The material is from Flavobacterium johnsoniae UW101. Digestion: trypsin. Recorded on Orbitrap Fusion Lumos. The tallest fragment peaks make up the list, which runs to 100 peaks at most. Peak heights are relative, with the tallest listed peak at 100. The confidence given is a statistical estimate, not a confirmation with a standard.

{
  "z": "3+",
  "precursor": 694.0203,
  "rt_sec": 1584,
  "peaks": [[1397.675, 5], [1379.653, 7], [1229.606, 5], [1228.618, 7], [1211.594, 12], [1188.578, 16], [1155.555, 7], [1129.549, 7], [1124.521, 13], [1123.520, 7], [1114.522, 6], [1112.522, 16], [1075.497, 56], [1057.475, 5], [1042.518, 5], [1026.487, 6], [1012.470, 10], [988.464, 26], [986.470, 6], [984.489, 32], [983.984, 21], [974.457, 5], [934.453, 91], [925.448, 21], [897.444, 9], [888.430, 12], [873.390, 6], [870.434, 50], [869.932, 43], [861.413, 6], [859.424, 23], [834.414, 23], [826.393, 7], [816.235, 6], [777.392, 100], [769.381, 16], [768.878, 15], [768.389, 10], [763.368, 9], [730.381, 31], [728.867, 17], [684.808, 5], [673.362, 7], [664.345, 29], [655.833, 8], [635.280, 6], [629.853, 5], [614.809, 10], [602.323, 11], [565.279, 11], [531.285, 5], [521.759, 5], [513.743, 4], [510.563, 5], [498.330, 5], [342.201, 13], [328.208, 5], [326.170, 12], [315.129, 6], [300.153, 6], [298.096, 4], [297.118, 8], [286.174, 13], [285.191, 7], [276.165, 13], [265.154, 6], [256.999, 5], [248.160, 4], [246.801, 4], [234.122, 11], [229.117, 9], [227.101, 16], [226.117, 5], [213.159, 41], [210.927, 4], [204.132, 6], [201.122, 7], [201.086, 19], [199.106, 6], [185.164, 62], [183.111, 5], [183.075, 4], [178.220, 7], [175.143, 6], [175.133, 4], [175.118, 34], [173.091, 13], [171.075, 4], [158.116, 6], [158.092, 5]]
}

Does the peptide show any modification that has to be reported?
No reportable modification.

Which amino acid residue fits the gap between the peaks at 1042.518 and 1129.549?
Delta = 87.031; match: serine (S) (residue mass 87.032).

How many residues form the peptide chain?
Its length is 18 residues.

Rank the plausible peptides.
#1 IVEANPEVVSHNMETVRR - 0.99

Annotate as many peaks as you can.
y1 at 175.118 | y8 at 1042.518 | y8++ at 521.759 | y9 at 1129.549 | y9++ at 565.279 | y10 at 1228.618 | y10++ at 614.809 | y11++ at 664.345 | y12++ at 728.867 | y13++ at 777.392 | y14++ at 834.414 | y15++ at 869.932 | y16++ at 934.453 | y17++ at 983.984 | b2 at 213.159 | b3 at 342.201 | y1-NH3 at 158.092 | y7-NH3 at 888.430 | y9-NH3 at 1112.522 | y10-NH3 at 1211.594 | y11-NH3++ at 655.833 | y13-H2O++ at 768.389 | y13-NH3++ at 768.878 | y15-NH3++ at 861.413 | y16-H2O++ at 925.448 | a2 at 185.164 | int(TV-H2O) at 183.111 | int(PE-CO) at 199.106 | int(TV) at 201.122 | int(PE) at 227.101 | int(VE) at 229.117 | int(VVS) at 286.174 | int(EAN-H2O) at 297.118 | int(VEA) at 300.153 | int(EAN) at 315.129 | int(PEV) at 326.170 | y13-NH3++ M+1 at 769.381 | y15++ M+1 at 870.434 | y17++ M+1 at 984.489
Looks chimeric with: AEISEEGAANLER, 2+, precursor 694.83. Ions: b2 at 201.086 | y4 at 531.285 | y5 at 602.323 | y6 at 673.362 | y7 at 730.381 | y8 at 859.424 | y9 at 988.464 | y10 at 1075.497 | y11 at 1188.578